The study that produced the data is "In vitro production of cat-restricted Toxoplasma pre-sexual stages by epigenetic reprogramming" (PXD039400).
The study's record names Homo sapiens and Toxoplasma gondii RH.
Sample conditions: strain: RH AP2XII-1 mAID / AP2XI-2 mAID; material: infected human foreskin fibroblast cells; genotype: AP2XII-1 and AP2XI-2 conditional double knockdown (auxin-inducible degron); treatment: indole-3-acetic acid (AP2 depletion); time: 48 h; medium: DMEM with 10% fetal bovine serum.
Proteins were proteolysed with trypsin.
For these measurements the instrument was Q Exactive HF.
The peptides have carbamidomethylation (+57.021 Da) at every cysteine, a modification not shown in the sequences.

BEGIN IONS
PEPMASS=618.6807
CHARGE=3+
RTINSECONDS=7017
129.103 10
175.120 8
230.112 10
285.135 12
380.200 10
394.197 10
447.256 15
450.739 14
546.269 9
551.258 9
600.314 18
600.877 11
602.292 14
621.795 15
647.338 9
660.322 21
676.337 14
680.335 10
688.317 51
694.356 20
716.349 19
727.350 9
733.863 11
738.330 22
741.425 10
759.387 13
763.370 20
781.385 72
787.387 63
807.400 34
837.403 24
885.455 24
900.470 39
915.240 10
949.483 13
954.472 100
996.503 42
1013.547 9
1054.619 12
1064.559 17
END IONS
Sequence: ALNDHHVLLEGALLKPN (0.90)
PTMs: none; Chemical formula: C83H136N24O24; Mass error: +2.3 ppm; Cleavages seen: 7 of 16; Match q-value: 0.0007; Cleavage: one end was not made by the enzyme; Residues whose order the peaks leave open: A1-H5, E10-G11, A12-K15, P16-N17
Fragment assignments:
230.11 → y2
394.20 → b7++
450.74 → b8++
551.26 → b5
600.31 → b11++
660.32 → a6
688.32 → b6
759.39 → a7
787.39 → b7
900.47 → b8
1013.55 → b9